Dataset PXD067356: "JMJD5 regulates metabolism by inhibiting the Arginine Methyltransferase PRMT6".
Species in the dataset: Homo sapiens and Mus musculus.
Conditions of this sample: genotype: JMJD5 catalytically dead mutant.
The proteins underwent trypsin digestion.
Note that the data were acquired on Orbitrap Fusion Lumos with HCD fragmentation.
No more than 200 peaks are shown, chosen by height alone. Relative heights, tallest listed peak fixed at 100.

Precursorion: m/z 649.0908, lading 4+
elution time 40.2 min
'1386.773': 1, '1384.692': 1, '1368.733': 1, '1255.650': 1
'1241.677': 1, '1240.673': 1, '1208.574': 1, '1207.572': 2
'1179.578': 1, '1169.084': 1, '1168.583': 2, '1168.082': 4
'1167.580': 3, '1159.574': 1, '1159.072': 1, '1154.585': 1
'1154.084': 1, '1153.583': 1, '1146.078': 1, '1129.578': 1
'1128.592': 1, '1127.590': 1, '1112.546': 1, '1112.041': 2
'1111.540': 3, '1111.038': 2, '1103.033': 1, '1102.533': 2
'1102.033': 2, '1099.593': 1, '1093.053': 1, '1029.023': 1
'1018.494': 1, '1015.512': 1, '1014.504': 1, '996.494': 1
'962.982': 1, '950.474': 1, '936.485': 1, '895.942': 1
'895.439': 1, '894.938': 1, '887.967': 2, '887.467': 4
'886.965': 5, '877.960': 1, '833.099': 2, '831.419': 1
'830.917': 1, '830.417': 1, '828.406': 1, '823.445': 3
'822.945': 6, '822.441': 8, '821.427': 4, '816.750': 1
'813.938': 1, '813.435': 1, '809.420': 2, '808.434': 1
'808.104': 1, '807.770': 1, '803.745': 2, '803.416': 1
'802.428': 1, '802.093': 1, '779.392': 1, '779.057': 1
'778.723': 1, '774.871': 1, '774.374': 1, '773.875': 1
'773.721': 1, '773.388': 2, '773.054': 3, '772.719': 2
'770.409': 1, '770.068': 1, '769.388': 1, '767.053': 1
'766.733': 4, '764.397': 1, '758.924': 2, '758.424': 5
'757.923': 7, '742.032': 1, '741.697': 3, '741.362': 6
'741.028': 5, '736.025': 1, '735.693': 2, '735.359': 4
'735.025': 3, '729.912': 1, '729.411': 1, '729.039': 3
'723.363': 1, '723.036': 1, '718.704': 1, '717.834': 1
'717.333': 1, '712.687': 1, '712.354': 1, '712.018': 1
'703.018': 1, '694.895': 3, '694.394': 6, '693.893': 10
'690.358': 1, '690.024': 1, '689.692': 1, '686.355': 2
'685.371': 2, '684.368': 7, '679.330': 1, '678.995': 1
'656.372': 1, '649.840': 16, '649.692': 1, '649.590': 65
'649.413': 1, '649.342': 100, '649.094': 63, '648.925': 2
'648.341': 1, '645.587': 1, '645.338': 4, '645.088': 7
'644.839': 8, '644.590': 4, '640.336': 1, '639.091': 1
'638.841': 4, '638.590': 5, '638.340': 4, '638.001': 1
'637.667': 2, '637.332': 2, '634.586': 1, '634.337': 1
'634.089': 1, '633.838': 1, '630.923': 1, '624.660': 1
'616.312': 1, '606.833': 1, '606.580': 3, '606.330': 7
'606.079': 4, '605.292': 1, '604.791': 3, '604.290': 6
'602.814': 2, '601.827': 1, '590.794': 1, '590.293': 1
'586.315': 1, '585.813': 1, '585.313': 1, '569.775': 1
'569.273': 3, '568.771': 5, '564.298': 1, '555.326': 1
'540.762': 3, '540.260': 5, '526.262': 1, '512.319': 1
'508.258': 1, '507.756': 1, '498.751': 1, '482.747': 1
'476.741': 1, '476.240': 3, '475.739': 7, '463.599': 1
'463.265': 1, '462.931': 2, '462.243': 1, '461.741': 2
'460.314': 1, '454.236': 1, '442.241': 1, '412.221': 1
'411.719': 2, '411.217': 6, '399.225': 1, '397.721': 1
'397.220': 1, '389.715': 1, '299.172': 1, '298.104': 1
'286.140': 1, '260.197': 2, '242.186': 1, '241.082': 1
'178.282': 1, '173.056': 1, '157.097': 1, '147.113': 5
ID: [Carbamyl]-EIRLEHEEGAPC[Carbamidomethyl]TAIREVSLLK
Probability: 60%
Precursor neutral mass: 2592.334 Da
Fragment ions: y1 +K = 147.113; y2 +L = 260.197; y4 +SL = 460.314; y12 = 1386.773; y12^2+ = 693.893; y12^3+ = 462.931; y13^2+ +A = 729.411; y14^2+ +G = 757.923; y15^2+ +E = 822.441; y16^2+ +E = 886.965; y17^3+ +H = 637.332; y20^3+ +RLE = 770.068; y21^3+ +I = 807.770; y21^4+ = 606.079; b1 +[Carbamyl]-E = 173.056; b2 +I = 286.140; b3 +R = 442.241; b4 +L = 555.326; b5 +E = 684.368; b6 +H = 821.427; b6^2+ = 411.217; b7 +E = 950.474; b7^2+ = 475.739; b8^2+ +E = 540.260; b9^2+ +G = 568.771; b10 +A = 1207.572; b10^2+ = 604.290; b17^3+ = 678.995; b18^3+ +V = 712.018; b19^2+ +S = 1111.038; b19^3+ = 741.028; b20^2+ +L = 1167.580; b20^3+ = 778.723; y2-H2O = 242.186; y15-H2O^2+ = 813.435; y15-NH3^2+ = 813.938; y16-H2O^2+ = 877.960; b6-H2O = 803.416; b19-H2O^2+ = 1102.033; b20-NH3^2+ = 1159.072; a5 = 656.372; a10 = 1179.578; precursor-H2O^4+ = 644.590; precursor-NH3^4+ = 644.839; precursor^4+ = 649.094; IRLE internal = 512.319; b6^2+ 13C = 411.719; b6^2+ 13C2 = 412.221; y12^3+ 13C = 463.265; y12^3+ 13C2 = 463.599; b7^2+ 13C = 476.240; b7^2+ 13C2 = 476.741; b8^2+ 13C = 540.762; b9^2+ 13C = 569.273; b9^2+ 13C2 = 569.775; b10^2+ 13C = 604.791; b10^2+ 13C2 = 605.292; y21^4+ 13C = 606.330; y21^4+ 13C2 = 606.580; y21^4+ 13C3 = 606.833; y17^3+ 13C = 637.667; y17^3+ 13C2 = 638.001; precursor-NH3^4+ 13C = 645.088; precursor-NH3^4+ 13C2 = 645.338; precursor-NH3^4+ 13C3 = 645.587; precursor^4+ 13C = 649.342; precursor^4+ 13C2 = 649.590; precursor^4+ 13C3 = 649.840; b17^3+ 13C = 679.330; b5 13C = 685.371; y12^2+ 13C = 694.394; y12^2+ 13C2 = 694.895; b18^3+ 13C = 712.354; b18^3+ 13C2 = 712.687; y13^2+ 13C = 729.912; b19^3+ 13C = 741.362; b19^3+ 13C2 = 741.697; b19^3+ 13C3 = 742.032; y14^2+ 13C = 758.424; y14^2+ 13C2 = 758.924; y20^3+ 13C = 770.409; b20^3+ 13C = 779.057; b20^3+ 13C2 = 779.392; y21^3+ 13C = 808.104; y21^3+ 13C2 = 808.434; y15^2+ 13C = 822.945; y15^2+ 13C2 = 823.445; y16^2+ 13C = 887.467; y16^2+ 13C2 = 887.967; b19-H2O^2+ 13C = 1102.533; b19-H2O^2+ 13C2 = 1103.033; b19^2+ 13C = 1111.540; b19^2+ 13C2 = 1112.041; b19^2+ 13C3 = 1112.546; b20-NH3^2+ 13C = 1159.574; b20^2+ 13C = 1168.082; b20^2+ 13C2 = 1168.583; b20^2+ 13C3 = 1169.084; b10 13C = 1208.574